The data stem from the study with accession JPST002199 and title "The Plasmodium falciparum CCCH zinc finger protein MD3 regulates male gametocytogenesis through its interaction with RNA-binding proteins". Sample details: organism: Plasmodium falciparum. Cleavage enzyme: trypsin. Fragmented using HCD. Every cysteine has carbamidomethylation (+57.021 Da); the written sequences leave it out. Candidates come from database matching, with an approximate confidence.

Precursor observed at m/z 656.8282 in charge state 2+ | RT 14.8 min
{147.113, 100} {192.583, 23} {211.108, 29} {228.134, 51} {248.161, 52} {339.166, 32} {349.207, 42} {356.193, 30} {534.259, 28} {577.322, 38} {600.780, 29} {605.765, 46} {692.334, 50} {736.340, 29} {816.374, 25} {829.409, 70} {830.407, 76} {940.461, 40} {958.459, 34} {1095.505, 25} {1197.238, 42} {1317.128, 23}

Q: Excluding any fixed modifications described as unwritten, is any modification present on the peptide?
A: No.

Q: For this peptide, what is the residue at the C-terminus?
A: The residue is lysine (K).

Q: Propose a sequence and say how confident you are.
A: LNQQHDVETTK
ID confidence: almost certain, 99%

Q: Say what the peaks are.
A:
y1	147.11
b2-NH3	211.11
b2	228.13
y2	248.16
b3-NH3	339.17
y3	349.21
b3	356.19
y9-H2O^2+	534.26
y5	577.32
y6	692.33
b6	736.34
y7	829.41

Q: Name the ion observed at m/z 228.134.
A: m/z 228.134 = b2; the first 2 residues (LN), charge 1+.

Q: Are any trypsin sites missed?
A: None were missed.